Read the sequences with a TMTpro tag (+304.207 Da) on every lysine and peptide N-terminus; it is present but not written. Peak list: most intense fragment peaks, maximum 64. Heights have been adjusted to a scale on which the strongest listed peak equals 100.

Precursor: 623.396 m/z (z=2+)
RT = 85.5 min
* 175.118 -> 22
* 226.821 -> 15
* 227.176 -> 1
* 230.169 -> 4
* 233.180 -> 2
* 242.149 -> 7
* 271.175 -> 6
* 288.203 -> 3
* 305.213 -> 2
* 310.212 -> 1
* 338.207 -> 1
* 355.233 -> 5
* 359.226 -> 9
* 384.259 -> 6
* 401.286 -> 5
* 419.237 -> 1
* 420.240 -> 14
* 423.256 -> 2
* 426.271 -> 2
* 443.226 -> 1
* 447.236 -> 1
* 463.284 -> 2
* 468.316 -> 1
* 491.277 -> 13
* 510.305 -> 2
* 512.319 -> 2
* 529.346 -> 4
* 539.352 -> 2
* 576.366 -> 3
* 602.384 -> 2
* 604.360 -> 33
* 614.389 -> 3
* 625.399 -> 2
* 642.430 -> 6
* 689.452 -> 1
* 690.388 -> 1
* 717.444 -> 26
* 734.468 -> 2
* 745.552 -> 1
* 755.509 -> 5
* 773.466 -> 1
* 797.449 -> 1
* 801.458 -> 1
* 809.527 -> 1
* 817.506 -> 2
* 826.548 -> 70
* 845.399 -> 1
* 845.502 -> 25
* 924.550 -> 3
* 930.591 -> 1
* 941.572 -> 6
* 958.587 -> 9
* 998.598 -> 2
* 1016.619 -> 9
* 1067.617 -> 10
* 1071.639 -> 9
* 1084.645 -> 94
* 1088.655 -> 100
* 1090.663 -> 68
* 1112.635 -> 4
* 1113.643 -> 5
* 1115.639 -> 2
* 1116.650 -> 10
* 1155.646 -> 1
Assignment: DAILQLLR (almost certain, 99%)
Modified residues: only the fixed ones; Calculated mass: 1244.7777 Da; Matched intensity: 41%; Bonds covered: 7 of 7; Protein: branched-chain-amino-acid transaminase (ilvE, Q6MNU9); Taxon: Bdellovibrio bacteriovorus; Precursor neutral mass: 1244.777 Da; Order taken from the database: none
Annotated peaks: 175.12 [y1]; 271.18 [y2-NH3]; 288.20 [y2]; 305.21 [cleaved tag]; 355.23 [internal ILQ]; 384.26 [y3-NH3]; 401.29 [y3]; 420.24 [b1]; 426.27 [internal AILQ]; 463.28 [a2]; 468.32 [internal ILQL]; 491.28 [b2]; 512.32 [y4-NH3]; 529.35 [y4]; 576.37 [a3]; 604.36 [b3]; 614.39 [precursor-H2O++]; 625.40 [y5-NH3]; 642.43 [y5]; 689.45 [a4]; 717.44 [b4]; 755.51 [y6]; 809.53 [y7-NH3]; 817.51 [a5]; 826.55 [y7]; 845.50 [b5]; 930.59 [a6]; 958.59 [b6]

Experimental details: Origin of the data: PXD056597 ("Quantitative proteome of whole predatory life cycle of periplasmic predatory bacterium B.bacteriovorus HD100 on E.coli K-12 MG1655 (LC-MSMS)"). The sample derives from Bdellovibrio bacteriovorus HD100. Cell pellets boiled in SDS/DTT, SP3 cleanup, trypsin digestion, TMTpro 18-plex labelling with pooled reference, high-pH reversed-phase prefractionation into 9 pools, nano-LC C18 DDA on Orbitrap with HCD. Recorded for this sample: strain: HD100 and K-12 MG1655; material: cell pellet; genotype: wild type; medium: Ca/HEPES buffer. The digestion used trypsin. Instrument: Orbitrap Fusion Lumos.